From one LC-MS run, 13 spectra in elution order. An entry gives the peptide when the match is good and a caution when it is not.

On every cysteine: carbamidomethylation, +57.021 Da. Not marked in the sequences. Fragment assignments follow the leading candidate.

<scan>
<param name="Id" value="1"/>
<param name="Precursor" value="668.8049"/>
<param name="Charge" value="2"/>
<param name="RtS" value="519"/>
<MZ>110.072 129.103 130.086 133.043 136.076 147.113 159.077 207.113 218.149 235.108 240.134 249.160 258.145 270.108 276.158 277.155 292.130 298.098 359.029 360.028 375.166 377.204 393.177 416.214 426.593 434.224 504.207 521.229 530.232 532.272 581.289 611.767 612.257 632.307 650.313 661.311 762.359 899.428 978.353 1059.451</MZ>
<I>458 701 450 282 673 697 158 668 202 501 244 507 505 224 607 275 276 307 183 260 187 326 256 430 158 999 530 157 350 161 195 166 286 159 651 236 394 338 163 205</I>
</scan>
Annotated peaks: 147.11 y1 | 218.15 y2 | 532.27 y5 | 661.31 y6 | 762.36 y7 | 899.43 y8 | 1059.45 y9 | 530.23 y9++ | 611.77 y10++ | 277.16 b2 | 129.10 y1-H2O | 130.09 y1-NH3 | 521.23 y9-H2O++ | 249.16 a2 | 110.07 immonium H | 133.04 immonium C(cam) | 136.08 immonium Y
Putative peptide: IYCHTEAENAK via the M+1 peak
Estimated probability: 99%
Chemical formula: C56H86N16O20S; Share of listed intensity explained: 43%; Backbone bonds with an ion: 8 of 10; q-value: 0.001; Residues whose order the peaks leave open: A7-N9

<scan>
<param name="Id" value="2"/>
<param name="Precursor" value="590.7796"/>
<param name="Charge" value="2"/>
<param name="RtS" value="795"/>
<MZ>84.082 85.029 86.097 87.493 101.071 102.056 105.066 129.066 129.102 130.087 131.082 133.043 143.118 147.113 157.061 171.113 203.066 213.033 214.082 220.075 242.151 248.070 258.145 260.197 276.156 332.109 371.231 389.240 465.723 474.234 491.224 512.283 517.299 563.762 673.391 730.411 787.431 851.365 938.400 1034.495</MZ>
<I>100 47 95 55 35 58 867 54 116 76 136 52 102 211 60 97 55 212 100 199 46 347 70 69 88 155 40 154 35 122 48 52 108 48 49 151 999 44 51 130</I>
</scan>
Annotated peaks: 851.37 y8 | 938.40 y9 | 171.11 b2 | 242.15 b3 | 143.12 a2 | 86.10 immonium L/I | 101.07 immonium Q
Putative peptide: GLASGSGDQTMR via the M+1 peak
Estimated probability: 65%
Alternative assignments: NSSDSDGKLEK via the M+1 peak 15%

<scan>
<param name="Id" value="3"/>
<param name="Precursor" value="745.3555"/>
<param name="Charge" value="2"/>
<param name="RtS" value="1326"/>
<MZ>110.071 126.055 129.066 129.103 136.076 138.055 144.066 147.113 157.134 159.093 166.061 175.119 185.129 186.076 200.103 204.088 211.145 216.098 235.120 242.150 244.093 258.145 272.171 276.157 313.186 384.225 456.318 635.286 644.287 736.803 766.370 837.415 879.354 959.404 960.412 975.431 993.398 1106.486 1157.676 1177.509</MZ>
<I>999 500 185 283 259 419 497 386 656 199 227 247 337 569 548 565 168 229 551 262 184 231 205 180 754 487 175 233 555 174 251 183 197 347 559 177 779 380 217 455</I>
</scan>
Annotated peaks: 147.11 y1 | 276.16 y2 | 635.29 y5 | 879.35 y7 | 993.40 y8 | 1106.49 y9 | 1177.51 y10 | 185.13 b2 | 313.19 b3 | 384.23 b4 | 129.10 y1-H2O | 258.15 y2-H2O | 644.29 y11-H2O++ | 837.42 b8-H2O | 157.13 a2
Putative peptide: ALQAINEDTEEEK
Estimated probability: 99%
Chemical formula: C61H100N16O27; Share of listed intensity explained: 41%; Backbone bonds with an ion: 8 of 12; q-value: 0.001; Residues whose order the peaks leave open: A1-L2, E7-D8, T9-E11

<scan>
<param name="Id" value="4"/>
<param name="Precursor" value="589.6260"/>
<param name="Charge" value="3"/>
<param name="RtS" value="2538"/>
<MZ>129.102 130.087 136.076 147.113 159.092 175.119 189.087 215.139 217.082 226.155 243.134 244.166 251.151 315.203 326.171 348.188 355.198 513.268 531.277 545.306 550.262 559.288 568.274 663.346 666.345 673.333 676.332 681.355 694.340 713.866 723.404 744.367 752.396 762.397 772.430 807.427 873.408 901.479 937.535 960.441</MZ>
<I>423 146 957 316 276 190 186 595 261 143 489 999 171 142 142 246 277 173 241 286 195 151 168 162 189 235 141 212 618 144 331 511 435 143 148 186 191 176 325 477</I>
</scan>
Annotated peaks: 147.11 y1 | 244.17 y2 | 559.29 y4 | 673.33 y5 | 744.37 y6 | 873.41 y7 | 960.44 y8 | 531.28 b5 | 694.34 b6 | 807.43 b7 | 129.10 y1-H2O | 130.09 y1-NH3 | 226.16 y2-H2O | 355.20 y3-H2O | 326.17 b3-NH3 | 513.27 b5-H2O | 676.33 b6-H2O | 315.20 a3 | 666.35 a6 | 189.09 int(ST) | 217.08 int(SE) | 136.08 immonium Y | 159.09 immonium W
Putative peptide: KVDSTYLSEANWEPK
Estimated probability: 99%
Chemical formula: C79H119N19O27; Share of listed intensity explained: 63%; Backbone bonds with an ion: 9 of 14; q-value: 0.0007; Residues whose order the peaks leave open: K1-T5, W12-E13

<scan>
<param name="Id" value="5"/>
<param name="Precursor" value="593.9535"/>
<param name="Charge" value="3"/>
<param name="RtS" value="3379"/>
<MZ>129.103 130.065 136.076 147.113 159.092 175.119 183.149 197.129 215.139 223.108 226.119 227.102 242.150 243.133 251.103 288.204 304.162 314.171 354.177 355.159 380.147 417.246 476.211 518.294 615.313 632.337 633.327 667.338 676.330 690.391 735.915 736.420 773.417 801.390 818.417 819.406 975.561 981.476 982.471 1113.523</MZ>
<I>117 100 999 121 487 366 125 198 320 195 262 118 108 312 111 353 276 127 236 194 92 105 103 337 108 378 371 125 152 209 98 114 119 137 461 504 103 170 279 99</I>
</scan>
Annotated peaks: 175.12 y1 | 288.20 y2 | 417.25 y3 | 518.29 y4 | 632.34 y5 | 818.42 y6 | 981.48 y7 | 243.13 b2 | 314.17 b3 | 667.34 b6 | 615.31 y5-NH3 | 801.39 y6-NH3 | 215.14 a2 | 226.12 int(PQ) | 354.18 int(PQQ) | 136.08 immonium Y | 159.09 immonium W | 982.47 y7 isotope
Putative peptide: LEAPQQMYWNTELR via the M+1 peak
Estimated probability: 30%
Alternative assignments: LEAPQQ(+0.98)MYWNTELR 15%; LEAPQ(+0.98)QMYWNTELR 15%; LEAPQQMYWN(+0.98)TELR 10%

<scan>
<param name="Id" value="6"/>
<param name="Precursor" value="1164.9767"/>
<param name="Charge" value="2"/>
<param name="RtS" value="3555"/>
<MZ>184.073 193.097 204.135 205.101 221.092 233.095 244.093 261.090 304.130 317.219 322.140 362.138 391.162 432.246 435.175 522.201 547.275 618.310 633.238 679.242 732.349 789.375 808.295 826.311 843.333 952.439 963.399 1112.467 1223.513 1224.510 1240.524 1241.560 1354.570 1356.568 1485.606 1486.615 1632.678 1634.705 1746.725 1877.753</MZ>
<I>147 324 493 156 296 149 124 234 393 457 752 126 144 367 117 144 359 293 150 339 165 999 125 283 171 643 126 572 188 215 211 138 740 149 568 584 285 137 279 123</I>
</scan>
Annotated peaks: 204.14 y2 | 317.22 y3 | 432.25 y4 | 547.28 y5 | 618.31 y6 | 732.35 y7 | 789.38 y8 | 952.44 y9 | 1112.47 y10 | 1240.52 y11 | 1354.57 y12 | 1485.61 y13 | 1632.68 y14 | 1746.73 y15 | 221.09 b2 | 322.14 b3 | 843.33 b7 | 1223.51 y11-NH3 | 304.13 b3-H2O | 435.18 b4-H2O | 679.24 b6-NH3 | 826.31 b7-NH3 | 193.10 a2 | 205.10 int(TM-CO) | 233.10 int(TM) | 244.09 int(EN) | 261.09 int(ME) | 362.14 int(TME) | 391.16 int(ENF) | 522.20 int(MENF) | 1224.51 y11-NH3 isotope | 1486.62 y13 isotope
Putative peptide: GYTMENFMNQCYGNADDLGK via the M+1 peak
Estimated probability: 99%
Chemical formula: C97H142N26O35S3; Share of listed intensity explained: 91%; Backbone bonds with an ion: 16 of 19; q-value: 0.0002; Residues whose order the peaks leave open: G1-Y2, M4-E5, G19-K20

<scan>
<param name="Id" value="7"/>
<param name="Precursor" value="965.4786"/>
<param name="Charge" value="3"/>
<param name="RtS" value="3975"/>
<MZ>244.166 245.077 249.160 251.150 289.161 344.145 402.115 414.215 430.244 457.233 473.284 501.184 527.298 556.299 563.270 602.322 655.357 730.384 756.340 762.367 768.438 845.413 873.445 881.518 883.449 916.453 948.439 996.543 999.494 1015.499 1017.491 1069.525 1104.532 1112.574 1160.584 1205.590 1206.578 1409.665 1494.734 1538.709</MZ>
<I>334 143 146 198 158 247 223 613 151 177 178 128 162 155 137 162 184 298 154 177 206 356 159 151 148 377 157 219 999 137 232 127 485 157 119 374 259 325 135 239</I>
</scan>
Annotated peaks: 289.16 y2 | 473.28 y4 | 602.32 y5 | 730.38 y6 | 845.41 y7 | 916.45 y8 | 1017.49 y9 | 1104.53 y10 | 1205.59 y11 | 1409.67 y13 | 1538.71 y14 | 1015.50 b11 | 999.49 y9-H2O | 883.45 b10-H2O
Putative peptide: VSTIEAAATGNLAGVEGFTSTADQEALNR via the M+1 peak
Estimated probability: 90%
Chemical formula: C121H197N35O47; Share of listed intensity explained: 47%; Backbone bonds with an ion: 12 of 28; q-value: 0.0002; Residues whose order the peaks leave open: V1-N11, L12-V15, G17-F18, A26-L27, N28-R29

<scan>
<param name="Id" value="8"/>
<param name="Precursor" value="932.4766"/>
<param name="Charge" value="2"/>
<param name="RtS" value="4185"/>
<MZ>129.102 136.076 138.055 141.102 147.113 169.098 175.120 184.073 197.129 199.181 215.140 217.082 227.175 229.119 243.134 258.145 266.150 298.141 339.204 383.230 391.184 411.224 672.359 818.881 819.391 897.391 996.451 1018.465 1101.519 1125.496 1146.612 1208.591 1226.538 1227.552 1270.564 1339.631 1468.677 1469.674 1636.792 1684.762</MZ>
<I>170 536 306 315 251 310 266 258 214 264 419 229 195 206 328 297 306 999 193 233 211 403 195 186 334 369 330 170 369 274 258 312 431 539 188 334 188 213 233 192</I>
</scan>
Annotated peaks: 147.11 y1 | 391.18 y3 | 897.39 y7 | 996.45 y8 | 1125.50 y9 | 1226.54 y10 | 1339.63 y11 | 1468.68 y12 | 818.88 y14++ | 227.18 b2 | 129.10 y1-H2O | 258.15 y2-H2O | 199.18 a2 | 298.14 int(PAE) | 411.22 int(LPAE) | 136.08 immonium Y | 1227.55 y10 isotope | 1469.67 y12 isotope
Putative peptide: LLPAELTEVEDYVDEK via the M+1 peak
Estimated probability: 99%
Chemical formula: C83H131N17O31; Share of listed intensity explained: 51%; Backbone bonds with an ion: 9 of 15; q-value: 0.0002; Residues whose order the peaks leave open: P3-A4, E10-V13, D14-E15

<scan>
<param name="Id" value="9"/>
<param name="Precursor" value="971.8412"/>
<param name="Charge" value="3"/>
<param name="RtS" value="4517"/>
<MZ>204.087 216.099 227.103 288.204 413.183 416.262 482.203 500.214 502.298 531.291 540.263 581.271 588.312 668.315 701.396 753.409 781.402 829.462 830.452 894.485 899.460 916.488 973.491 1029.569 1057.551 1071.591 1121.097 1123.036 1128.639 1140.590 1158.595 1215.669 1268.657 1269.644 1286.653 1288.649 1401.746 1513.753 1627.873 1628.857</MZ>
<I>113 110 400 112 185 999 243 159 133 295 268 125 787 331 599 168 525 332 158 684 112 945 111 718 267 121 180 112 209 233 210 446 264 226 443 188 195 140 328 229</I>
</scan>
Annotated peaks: 288.20 y2 | 416.26 y3 | 531.29 y4 | 588.31 y5 | 701.40 y6 | 829.46 y7 | 916.49 y8 | 1029.57 y9 | 1128.64 y10 | 1215.67 y11 | 1401.75 y12 | 1627.87 y14 | 540.26 b5 | 668.32 b6 | 781.40 b7 | 894.49 b8 | 1057.55 b9 | 1158.60 b10 | 1286.65 b11 | 899.46 y8-NH3 | 1513.75 y13-NH3 | 1140.59 b10-H2O | 1268.66 b11-H2O | 1269.64 b11-NH3 | 753.41 a7 | 216.10 int(SQ) | 227.10 int(PE) | 413.18 int(PEW) | 500.21 int(PEWS)
Putative peptide: MSALHQIIYTQPEWSVLSQIGN(+0.98)QLR
Estimated probability: 95%
Chemical formula: C130H205N35O39S; Share of listed intensity explained: 86%; Backbone bonds with an ion: 18 of 24; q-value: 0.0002; Residues whose order the peaks leave open: M1-H5, P12-E13, L24-R25

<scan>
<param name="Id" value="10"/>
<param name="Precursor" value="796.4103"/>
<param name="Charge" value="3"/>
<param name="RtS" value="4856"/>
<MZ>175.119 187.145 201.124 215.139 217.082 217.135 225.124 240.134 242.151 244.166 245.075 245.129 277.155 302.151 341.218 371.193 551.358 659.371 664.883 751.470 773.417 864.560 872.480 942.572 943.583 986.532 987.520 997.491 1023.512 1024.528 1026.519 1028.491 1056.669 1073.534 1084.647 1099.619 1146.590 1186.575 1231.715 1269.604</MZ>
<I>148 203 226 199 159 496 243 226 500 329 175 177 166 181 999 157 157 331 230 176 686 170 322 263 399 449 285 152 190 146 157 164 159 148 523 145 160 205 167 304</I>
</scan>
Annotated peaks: 659.37 y6 | 773.42 y7 | 872.48 y8 | 986.53 y9 | 1099.62 y10 | 242.15 b2 | 371.19 b3 | 1023.51 b9 | 1186.58 b10 | 225.12 b2-NH3 | 1269.60 b11-H2O
Putative peptide: LQESEVHSIYTLNVNGQEVVK via the M+1 peak
Estimated probability: 35%
Alternative assignments: LQESEVHSIYTLN(+0.98)VNGQEVVK 35%

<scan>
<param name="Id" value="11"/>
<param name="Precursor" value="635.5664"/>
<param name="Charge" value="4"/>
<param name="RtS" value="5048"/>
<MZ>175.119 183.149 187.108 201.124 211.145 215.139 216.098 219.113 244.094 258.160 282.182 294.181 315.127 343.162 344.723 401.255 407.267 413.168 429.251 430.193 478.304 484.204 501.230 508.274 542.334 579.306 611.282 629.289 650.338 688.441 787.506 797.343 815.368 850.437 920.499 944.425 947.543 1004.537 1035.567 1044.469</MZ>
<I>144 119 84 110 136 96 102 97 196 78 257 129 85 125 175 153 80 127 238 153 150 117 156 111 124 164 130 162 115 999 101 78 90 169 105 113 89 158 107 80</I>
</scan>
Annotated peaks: 407.27 y3 | 478.30 y4 | 688.44 y6 | 344.72 y6++ | 787.51 y7 | 947.54 y8 | 216.10 b2 | 430.19 b4 | 501.23 b5 | 629.29 b6 | 815.37 b7 | 413.17 b4-NH3 | 484.20 b5-NH3 | 611.28 b6-H2O | 183.15 int(PL-CO) | 211.15 int(PL) | 219.11 int(AF) | 244.09 int(NE) | 282.18 int(PLA) | 343.16 int(EVN) | 429.25 int(PLAF) | 542.33 int(PLAFI)
Putative peptide: QSDVAQWEVNEAFSCVPLAFIK via the M+1 peak
Estimated probability: 98%
Chemical formula: C115H172N28O35S; Share of listed intensity explained: 65%; Backbone bonds with an ion: 10 of 21; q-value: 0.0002; Residues whose order the peaks leave open: Q1-S2, D3-V4, E8-S14, P17-L18, F20-K22

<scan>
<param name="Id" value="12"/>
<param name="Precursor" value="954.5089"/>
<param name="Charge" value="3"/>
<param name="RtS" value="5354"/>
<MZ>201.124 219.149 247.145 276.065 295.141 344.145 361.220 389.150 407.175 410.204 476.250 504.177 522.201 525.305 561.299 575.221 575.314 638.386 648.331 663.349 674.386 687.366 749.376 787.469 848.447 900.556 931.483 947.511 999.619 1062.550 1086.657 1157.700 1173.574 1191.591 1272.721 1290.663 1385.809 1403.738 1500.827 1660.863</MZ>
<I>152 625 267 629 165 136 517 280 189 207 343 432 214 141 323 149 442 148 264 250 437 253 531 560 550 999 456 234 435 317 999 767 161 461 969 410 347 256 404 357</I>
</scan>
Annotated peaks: 561.30 y5 | 648.33 y6 | 749.38 y7 | 848.45 y8 | 947.51 y9 | 1062.55 y10 | 1191.59 y11 | 1290.66 y12 | 1403.74 y13 | 931.48 b8 | 1173.57 y11-H2O | 344.15 int(VED) | 525.31 int(PGGTVL)
Putative peptide: QLIEGVYQPGGTVLLVEDVVTSGESIR via the M+3 peak
Estimated probability: 40%
Alternative assignments: Q(+0.98)LIEGVYQPGGTVLLVEDVVTSGESIR via the M+2 peak 25%; QLIEGVYQ(+0.98)PGGTVLLVEDVVTSGESIR via the M+2 peak 25%

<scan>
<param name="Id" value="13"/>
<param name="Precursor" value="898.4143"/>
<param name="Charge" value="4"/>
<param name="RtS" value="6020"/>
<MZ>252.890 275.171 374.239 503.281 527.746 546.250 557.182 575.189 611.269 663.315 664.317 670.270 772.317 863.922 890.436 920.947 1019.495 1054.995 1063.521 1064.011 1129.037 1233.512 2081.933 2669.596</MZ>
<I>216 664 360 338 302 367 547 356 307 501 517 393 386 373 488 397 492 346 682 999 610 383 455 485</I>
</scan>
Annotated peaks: 275.17 y3 | 374.24 y4 | 503.28 y5 | 663.32 y6 | 890.44 y8 | 1019.50 y9 | 920.95 y17++ | 1063.52 y20++ | 1129.04 y21++ | 575.19 b5 | 1233.51 b11 | 1055.00 y20-NH3++ | 557.18 b5-H2O | 670.27 b6-H2O | 664.32 y6 isotope
Putative peptide: ENSDEITSLDEVMDAVGEHLQASVENLCEVGAK via the M+2 peak
Estimated probability: 90%
Chemical formula: C147H238N40O60S2; Share of listed intensity explained: 65%; Backbone bonds with an ion: 11 of 32; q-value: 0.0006; Residues whose order the peaks leave open: E1-E5, I6-E11, D14-V16, G17-V24, N26-L27, G31-K33

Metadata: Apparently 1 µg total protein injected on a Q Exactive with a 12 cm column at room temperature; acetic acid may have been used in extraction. The digest was prepared with trypsin. MS/MS fragmentation: HCD.